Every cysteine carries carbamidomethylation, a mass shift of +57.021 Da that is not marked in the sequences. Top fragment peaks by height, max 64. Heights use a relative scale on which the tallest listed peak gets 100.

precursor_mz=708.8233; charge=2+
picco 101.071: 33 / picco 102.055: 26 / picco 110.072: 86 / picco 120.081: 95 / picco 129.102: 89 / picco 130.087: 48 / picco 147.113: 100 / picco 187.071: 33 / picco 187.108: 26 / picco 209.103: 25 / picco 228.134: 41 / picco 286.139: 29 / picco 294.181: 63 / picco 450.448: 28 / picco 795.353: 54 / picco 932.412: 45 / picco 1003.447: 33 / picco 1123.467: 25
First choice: ADVQAHGEGQ[+0.9840]EFK
Probability correct: 90%
Lower-ranked matches: -
PTMs: deamidation on Q10 | Error: +0.2 ppm | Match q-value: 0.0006 | From protein: Inter-alpha-trypsin inhibitor heavy chain H1 (ITIH1, A0A9L0S1S1) | Order not fixed by the main ion series: A1-D2, G7-E11
Fragment ions: [(101.07, "imm Q"), (102.06, "imm E"), (110.07, "imm H"), (120.08, "imm F"), (129.10, "y1-H2O"), (130.09, "y1-NH3"), (147.11, "y1"), (187.07, "b2"), (209.10, "internal-AH"), (228.13, "internal-VQ"), (286.14, "b3"), (294.18, "y2"), (795.35, "y7"), (932.41, "y8"), (1003.45, "y9"), (1123.47, "b11")]

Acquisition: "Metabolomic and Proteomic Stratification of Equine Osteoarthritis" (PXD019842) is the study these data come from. Source organism: Equus caballus. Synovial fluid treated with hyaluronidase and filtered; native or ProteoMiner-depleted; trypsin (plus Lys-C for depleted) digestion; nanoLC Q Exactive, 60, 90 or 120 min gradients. Recorded for this sample: material: synovial fluid; extract: ProteoMiner depleted. Digestion: trypsin. MS used: Q Exactive.